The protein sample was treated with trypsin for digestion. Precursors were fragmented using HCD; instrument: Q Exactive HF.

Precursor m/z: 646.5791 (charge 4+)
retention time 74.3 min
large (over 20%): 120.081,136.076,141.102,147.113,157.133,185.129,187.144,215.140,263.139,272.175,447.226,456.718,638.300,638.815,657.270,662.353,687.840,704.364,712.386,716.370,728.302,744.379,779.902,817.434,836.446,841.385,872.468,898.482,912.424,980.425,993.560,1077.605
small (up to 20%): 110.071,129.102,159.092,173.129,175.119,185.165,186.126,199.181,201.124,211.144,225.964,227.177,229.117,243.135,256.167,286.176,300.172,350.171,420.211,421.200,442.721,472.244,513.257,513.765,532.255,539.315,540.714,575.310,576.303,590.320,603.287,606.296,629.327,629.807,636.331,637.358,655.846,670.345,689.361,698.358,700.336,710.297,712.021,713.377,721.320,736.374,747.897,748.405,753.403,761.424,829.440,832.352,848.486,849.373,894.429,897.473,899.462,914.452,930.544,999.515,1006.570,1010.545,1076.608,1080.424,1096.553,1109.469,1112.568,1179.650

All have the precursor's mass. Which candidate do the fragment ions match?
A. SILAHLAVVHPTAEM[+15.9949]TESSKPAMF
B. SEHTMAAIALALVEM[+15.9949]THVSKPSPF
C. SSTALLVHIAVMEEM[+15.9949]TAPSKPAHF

B, that is, SEHTMAAIALALVEM[+15.9949]THVSKPSPF. The matched b and y ions number 1 for A, 22 for B and 2 for C.

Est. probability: 99%
Assignments:
y2	263.139
y3	350.171
y4	447.226
y5	575.310
y6	662.353
y7	761.424
y8	898.482
y9	999.515
y11^2	638.300
y12^2	687.840
y13^2	744.379
y14^2	779.902
y15^2	836.446
b6	657.270
b7	728.302
b8	841.385
b8^2	421.200
b9	912.424
b9^2	456.718
b10^2	513.257
b11	1096.553
b19^3	670.345
y12-64^2	655.846
y13-64^2	712.386
b7-18	710.297
b9-18	894.429
AI-28 internal	157.133
AI internal	185.129
VE-28 internal	201.124
VE internal	229.117
AAI internal	256.167
immonium H	110.071
immonium F	120.081